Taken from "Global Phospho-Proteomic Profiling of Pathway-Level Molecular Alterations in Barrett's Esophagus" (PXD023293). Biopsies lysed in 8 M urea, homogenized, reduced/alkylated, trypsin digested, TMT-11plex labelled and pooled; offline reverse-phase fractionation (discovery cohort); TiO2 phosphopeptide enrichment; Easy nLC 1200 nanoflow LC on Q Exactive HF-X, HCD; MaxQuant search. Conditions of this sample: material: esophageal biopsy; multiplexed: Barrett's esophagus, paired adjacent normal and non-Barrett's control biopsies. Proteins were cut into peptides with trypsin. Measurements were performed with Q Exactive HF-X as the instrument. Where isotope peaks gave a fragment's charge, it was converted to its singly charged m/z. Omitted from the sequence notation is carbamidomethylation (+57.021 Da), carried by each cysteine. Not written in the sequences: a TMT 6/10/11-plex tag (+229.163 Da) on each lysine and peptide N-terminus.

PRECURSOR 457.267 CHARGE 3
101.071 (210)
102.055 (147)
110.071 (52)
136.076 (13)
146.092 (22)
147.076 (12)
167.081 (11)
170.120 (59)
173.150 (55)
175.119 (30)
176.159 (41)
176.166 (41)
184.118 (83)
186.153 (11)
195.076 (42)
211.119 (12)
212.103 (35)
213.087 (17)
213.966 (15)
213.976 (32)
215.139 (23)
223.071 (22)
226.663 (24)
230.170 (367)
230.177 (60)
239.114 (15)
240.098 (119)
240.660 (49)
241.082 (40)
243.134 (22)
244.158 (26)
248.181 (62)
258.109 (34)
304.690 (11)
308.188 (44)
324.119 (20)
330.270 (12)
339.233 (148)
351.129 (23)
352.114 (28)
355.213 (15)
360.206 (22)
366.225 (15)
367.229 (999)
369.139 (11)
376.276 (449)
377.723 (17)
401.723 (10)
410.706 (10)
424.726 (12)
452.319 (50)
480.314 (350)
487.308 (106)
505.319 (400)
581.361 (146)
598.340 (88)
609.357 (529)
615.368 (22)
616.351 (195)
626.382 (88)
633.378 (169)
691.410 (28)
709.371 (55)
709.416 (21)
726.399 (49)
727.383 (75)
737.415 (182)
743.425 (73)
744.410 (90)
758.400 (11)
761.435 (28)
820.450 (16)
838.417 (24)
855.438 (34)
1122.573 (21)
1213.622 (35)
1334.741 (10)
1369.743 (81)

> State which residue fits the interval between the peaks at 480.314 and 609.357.
They sit 129.043 apart, and that matches glutamate (E) (residue mass 129.043).

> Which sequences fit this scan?
1. HLEQQEK - firm, 99%

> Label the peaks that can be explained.
367.229: b1 | 609.357: b3 | 376.276: y1 | 505.319: y2 | 230.170: cleaved tag | 480.314: b2 | 101.071: imm. Q | 616.351: y3-NH3 | 737.415: b4 | 633.378: y3 | 339.233: a1 | 102.055: imm. E | 581.361: a3 | 240.098: internal EQ-H2O | 487.308: y2-H2O | 744.410: y4-NH3 | 184.118: b1²⁺ | 743.425: y4-H2O | 110.071: imm. H | 452.319: a2 | 240.660: b2²⁺ | 308.188: y3-H2O²⁺ | 258.109: internal EQ | 761.435: y4 | 244.158: y2-H2O²⁺ | 215.139: internal LE-CO | 243.134: internal LE | 615.368: y3-H2O | 360.206: b4-H2O²⁺ | 709.416: a4 | 424.726: b5-NH3²⁺